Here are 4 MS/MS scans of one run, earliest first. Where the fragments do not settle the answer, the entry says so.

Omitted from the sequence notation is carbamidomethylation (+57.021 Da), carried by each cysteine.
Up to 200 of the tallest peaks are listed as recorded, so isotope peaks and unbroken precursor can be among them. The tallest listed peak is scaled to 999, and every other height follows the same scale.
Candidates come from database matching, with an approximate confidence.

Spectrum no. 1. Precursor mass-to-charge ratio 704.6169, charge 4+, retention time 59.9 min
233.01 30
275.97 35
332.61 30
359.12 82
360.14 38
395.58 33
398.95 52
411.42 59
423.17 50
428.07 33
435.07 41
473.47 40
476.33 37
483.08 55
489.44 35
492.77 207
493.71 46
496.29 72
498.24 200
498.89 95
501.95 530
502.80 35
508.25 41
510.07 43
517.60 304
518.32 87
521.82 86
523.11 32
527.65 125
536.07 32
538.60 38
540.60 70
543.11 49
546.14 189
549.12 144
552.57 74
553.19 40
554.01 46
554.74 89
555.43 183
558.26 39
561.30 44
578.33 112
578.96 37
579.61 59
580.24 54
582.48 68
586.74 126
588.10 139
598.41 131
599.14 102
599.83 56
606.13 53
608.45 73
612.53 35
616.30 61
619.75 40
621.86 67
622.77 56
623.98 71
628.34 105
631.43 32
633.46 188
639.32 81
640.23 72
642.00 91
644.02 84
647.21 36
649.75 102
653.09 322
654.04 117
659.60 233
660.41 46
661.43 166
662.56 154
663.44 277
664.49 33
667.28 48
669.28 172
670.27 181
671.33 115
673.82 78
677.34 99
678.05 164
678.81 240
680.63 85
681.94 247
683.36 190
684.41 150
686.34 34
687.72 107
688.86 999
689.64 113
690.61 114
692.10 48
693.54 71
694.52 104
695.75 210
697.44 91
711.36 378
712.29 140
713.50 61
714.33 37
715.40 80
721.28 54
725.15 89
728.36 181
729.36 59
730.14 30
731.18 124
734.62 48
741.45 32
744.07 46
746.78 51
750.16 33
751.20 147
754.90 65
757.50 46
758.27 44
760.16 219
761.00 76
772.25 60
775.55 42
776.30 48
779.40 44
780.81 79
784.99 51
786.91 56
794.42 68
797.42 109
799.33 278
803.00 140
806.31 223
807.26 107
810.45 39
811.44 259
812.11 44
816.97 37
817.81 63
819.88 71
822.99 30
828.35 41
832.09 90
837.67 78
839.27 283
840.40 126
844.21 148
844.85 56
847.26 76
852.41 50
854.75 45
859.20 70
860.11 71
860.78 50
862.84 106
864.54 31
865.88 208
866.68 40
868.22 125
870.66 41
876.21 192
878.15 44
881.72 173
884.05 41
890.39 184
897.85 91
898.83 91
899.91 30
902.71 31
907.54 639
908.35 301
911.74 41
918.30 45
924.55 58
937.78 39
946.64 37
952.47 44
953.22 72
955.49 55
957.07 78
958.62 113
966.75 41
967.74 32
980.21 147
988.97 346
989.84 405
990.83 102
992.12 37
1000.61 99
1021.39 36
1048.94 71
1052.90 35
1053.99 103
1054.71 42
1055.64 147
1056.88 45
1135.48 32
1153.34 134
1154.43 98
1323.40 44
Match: unknown

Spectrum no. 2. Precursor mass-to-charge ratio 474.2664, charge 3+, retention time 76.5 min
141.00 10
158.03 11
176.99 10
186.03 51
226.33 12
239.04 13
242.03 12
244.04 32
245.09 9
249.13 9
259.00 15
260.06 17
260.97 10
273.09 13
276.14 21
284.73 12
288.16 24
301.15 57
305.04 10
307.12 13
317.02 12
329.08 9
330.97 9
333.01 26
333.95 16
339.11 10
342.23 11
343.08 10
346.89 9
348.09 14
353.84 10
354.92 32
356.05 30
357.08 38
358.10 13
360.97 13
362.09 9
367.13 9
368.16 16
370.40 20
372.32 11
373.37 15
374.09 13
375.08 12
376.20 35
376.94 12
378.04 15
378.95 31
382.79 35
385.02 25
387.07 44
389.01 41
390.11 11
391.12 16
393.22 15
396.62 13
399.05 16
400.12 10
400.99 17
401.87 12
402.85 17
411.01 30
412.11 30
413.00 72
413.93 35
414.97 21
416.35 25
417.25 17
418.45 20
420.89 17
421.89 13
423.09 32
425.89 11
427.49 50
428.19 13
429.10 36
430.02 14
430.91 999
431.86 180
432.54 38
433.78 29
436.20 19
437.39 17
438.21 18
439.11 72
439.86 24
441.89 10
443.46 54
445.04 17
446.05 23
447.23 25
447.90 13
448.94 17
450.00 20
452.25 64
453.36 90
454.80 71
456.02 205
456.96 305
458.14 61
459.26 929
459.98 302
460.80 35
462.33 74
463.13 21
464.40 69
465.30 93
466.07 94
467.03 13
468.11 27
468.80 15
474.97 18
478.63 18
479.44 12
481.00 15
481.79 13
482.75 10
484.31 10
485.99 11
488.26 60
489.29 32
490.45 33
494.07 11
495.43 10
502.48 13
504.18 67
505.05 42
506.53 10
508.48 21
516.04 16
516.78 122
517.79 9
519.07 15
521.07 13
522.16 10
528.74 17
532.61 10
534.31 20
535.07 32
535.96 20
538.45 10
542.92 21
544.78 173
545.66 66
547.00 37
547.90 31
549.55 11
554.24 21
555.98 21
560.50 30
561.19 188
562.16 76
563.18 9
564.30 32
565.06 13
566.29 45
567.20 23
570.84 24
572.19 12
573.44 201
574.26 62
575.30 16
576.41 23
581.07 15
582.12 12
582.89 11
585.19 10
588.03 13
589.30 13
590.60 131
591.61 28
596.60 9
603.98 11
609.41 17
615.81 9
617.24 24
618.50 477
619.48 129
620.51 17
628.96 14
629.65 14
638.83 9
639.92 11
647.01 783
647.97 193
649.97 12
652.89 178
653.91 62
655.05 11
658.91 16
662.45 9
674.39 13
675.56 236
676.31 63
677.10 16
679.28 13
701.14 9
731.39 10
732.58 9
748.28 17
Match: none found

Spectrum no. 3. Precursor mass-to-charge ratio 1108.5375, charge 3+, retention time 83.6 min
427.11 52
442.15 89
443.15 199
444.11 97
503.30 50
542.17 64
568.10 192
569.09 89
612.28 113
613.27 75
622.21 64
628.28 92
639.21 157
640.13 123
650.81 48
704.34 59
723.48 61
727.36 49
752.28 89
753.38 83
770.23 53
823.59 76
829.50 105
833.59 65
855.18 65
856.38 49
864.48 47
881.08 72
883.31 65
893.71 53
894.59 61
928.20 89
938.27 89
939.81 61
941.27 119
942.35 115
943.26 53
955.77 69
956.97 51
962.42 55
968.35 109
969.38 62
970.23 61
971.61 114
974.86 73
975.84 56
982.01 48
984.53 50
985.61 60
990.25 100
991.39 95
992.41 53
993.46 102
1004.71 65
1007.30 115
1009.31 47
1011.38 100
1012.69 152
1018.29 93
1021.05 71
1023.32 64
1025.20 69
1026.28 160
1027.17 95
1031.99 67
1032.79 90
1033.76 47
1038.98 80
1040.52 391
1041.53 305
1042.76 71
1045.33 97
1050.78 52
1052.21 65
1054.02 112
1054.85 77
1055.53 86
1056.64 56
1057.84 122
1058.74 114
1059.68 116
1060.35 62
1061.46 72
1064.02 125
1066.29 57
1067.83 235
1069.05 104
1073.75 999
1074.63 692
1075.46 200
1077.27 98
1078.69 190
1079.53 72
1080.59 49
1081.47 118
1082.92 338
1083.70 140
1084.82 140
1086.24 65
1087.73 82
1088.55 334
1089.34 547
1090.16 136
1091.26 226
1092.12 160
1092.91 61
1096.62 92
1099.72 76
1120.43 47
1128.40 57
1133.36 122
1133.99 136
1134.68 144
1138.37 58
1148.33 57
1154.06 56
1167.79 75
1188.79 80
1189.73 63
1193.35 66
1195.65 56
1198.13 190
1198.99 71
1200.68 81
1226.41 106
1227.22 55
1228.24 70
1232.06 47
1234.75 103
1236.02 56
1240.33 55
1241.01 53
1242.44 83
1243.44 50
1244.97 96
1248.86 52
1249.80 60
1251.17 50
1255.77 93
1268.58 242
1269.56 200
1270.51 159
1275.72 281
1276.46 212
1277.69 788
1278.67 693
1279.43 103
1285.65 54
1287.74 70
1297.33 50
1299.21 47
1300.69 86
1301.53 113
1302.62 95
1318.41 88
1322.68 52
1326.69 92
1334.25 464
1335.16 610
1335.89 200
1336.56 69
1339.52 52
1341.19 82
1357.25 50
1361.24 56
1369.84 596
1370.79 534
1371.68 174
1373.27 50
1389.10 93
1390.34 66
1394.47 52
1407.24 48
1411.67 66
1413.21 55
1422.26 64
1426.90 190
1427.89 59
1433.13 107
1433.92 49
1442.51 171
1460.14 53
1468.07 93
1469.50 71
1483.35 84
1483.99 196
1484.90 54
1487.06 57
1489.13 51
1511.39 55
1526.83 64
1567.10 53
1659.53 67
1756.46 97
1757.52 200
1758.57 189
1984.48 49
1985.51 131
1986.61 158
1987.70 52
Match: ETGANLAICQWGFDDEANHLLLQN[+0.9840]GLPAVR [0.35]
Assignments: 442.15 -> y4 | 612.28 -> y6 | 727.36 -> y7 | 1081.47 -> y10 | 823.59 -> y15^2 | 881.08 -> y16^2 | 1040.52 -> y19^2 | 1133.99 -> y20^2 | 1277.69 -> y22^2 | 1334.25 -> y23^2 | 1369.84 -> y24^2 | 1483.35 -> y26^2 | 1301.53 -> b12 | 1299.21 -> b23^2 | 639.21 -> b7-H2O | 1302.62 -> b12 isotope

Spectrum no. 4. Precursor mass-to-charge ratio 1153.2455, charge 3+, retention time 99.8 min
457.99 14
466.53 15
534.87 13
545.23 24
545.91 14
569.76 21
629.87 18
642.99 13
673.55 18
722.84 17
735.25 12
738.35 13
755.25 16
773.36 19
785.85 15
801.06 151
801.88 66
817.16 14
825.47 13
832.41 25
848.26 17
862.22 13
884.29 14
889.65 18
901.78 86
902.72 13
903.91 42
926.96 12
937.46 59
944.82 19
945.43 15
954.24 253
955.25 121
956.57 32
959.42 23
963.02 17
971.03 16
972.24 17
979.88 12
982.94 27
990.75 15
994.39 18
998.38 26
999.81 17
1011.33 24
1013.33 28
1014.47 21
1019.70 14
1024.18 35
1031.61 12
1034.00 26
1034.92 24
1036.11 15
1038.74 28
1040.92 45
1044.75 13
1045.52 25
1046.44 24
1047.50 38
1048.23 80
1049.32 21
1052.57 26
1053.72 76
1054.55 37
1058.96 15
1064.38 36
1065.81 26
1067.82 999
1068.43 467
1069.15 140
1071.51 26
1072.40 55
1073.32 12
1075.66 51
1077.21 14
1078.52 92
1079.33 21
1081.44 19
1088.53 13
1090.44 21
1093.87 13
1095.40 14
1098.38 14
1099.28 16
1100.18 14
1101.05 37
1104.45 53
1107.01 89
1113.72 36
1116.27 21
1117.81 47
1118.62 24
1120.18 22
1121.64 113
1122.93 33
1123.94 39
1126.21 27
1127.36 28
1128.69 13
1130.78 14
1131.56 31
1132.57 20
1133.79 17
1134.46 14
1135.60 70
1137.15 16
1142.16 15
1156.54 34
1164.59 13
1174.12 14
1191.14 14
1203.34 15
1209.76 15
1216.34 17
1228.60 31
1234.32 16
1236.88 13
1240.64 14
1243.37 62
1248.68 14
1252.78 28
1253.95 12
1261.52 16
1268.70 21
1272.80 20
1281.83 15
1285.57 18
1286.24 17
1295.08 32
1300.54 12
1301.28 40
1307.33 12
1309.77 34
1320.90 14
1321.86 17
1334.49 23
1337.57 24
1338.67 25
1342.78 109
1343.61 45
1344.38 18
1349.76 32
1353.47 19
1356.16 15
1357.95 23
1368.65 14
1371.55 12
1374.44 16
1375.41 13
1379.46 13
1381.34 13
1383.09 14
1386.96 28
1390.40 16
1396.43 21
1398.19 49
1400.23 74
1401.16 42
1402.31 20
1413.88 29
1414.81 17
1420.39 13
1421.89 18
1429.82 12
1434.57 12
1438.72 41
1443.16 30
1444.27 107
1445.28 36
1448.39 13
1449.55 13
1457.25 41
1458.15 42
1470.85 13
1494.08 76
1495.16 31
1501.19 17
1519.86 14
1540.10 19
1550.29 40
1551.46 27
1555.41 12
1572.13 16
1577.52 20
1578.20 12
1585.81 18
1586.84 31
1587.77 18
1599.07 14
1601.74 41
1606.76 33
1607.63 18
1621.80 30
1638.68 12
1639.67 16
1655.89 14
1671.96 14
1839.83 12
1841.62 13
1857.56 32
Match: AATAPLLEAVDNLSAFASN[+0.9840]PEFSSVPAQISPEGR [0.20]; alternatively AATAPLLEAVDNLSAFASNPEFSSVPAQ[+0.9840]ISPEGR [0.15]; alternatively AATAPLLEAVDN[+0.9840]LSAFASNPEFSSVPAQISPEGR [0.10]
The fragments leave the site open.
Assignments under the best match: 545.23 -> y5 | 954.24 -> y9 | 801.06 -> y15^2 | 901.78 -> y17^2 | 1052.57 -> b11 | 1107.01 -> b22-H2O^2 | 955.25 -> y9 isotope

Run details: Protease used: trypsin. Fragmented by CID. Fragments were measured at unit resolution, so match them within 0.5 m/z.